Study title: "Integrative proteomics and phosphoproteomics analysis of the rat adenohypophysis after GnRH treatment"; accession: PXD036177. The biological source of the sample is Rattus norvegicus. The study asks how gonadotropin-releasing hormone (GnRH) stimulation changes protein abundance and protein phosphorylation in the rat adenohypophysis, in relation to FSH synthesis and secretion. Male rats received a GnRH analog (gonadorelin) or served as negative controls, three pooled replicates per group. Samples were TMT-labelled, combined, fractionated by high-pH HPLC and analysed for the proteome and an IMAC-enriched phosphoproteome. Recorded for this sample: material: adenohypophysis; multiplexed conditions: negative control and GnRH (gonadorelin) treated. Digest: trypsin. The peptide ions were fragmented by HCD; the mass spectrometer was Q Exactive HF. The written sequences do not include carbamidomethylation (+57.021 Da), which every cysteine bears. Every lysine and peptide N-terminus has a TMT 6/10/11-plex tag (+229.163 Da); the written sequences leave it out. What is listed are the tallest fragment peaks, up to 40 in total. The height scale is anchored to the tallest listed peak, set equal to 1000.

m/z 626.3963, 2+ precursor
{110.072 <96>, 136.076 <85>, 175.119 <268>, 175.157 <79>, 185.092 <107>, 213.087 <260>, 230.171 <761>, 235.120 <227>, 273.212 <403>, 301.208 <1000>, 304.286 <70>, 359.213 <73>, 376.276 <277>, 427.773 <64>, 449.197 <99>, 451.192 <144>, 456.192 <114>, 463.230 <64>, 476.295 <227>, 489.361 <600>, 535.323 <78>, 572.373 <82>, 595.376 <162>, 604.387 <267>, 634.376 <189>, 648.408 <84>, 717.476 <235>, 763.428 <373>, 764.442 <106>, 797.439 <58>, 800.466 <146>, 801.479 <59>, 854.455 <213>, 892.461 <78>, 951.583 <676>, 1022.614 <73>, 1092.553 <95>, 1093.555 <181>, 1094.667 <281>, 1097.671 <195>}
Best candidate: APHLDLK (prob. 99%)
Molecular formula: C52[13C]8H100N12[15N]2O14
Bond coverage: 6 of 6
From protein: Secretogranin-1 (Chgb, O35314)
Position in protein: 589-595
Organism: Rattus norvegicus
Order not fixed by the main ion series: none
Ion assignments: y_1 (376.276), y_2 (489.361), y_3 (604.387), y_4 (717.476), y_5++ (427.773), y_6 (951.583), y_6++ (476.295), b_1 (301.208), b_3 (535.323), b_4 (648.408), b_5 (763.428), a_1 (273.212), internal PH (235.120), internal PHLD (463.230), immonium H (110.072), whole tag (230.171)